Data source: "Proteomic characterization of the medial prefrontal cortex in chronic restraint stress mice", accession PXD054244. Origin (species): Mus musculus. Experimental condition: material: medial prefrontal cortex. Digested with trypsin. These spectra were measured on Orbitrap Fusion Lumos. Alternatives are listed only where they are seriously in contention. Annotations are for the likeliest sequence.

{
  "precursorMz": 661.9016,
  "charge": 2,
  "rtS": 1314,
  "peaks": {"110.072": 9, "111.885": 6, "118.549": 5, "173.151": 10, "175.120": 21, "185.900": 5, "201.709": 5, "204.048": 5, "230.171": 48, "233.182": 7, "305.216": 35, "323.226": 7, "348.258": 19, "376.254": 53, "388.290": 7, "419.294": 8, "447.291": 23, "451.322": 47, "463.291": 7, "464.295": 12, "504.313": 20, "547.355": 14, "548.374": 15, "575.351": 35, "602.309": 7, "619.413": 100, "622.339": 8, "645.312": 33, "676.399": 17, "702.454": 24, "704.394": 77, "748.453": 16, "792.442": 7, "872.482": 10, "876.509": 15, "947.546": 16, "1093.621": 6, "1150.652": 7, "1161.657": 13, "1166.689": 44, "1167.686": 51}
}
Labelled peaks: y1 +K[TMTpro] at 451.32, y3 +PA at 619.41, y4 +E at 748.45, y6 +GA at 876.51, y7 +A at 947.55, b1 +[TMTpro]-A at 376.25, b2 +A at 447.29, b3 +G at 504.31, b4 +A at 575.35, b5 +E at 704.39, b7 +PA at 872.48, a1 at 348.26, a2 at 419.29, a4 at 547.36, a5 at 676.40, intact tag at 305.22
Assignment: [TMTpro]-AAGAEPAK[TMTpro], probability 0.99
Mods: a TMTpro tag on the N-terminus and a TMTpro tag on K8
Elemental formula: C46[13C]14H101N11[15N]4O17
Calculated monoisotopic mass: 1321.7851 Da
Precursor mass error: +2.7 ppm
Intensity explained: 58%
Backbone bonds with an ion: 6 of 7
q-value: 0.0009
Source protein: UBX domain-containing protein 6 (Ubxn6, Q99PL6)
Position in protein: 420-427
Taxon: Mus musculus
Neutral mass: 1321.789 Da
Order taken from the database: P6-A7